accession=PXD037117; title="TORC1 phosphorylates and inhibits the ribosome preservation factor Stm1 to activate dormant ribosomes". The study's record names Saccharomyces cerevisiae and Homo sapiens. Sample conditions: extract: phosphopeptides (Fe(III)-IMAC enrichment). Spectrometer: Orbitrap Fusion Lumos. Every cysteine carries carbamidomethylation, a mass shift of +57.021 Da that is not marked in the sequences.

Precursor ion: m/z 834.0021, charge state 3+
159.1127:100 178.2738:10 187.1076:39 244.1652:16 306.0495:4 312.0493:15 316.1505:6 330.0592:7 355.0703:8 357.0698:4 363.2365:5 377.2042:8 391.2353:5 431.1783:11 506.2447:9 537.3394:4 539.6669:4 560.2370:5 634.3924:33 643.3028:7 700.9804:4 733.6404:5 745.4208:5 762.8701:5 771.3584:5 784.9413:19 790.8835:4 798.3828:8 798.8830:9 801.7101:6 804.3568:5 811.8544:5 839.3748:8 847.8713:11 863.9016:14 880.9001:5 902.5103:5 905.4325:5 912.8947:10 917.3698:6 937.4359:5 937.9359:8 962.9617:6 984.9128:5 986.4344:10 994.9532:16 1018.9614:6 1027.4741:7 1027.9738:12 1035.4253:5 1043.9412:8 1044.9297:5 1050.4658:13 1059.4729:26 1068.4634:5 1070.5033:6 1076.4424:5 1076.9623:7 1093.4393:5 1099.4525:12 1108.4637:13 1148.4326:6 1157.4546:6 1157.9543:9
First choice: SVEDFMAAM[+15.9949]QRVS[+79.9663]T[+79.9663]QHEKET
Chance of being right: 0.55
Lower-ranked matches: SVEDFM[+15.9949]AAMQRVS[+79.9663]T[+79.9663]QHEKET 0.45
Positional isomers that this scan does not fully resolve.
Observed mass: 2498.984 Da
Matched peaks under the best match:
  159.1127 a2
  187.1076 b2
  316.1505 b3
  377.2042 y3
  431.1783 b4
  506.2447 y4
  560.2370 b5-H2O
  643.3028 y5
  771.3584 y6
  811.8544 y13-H3PO4++
  912.8947 y15-H3PO4++
  986.4344 y16-H3PO4++
  1035.4253 y16++
  1043.9412 y17-H3PO4++
  1148.4326 y18-H2O++
  1157.4546 y18++
  1157.9543 y18++ 13C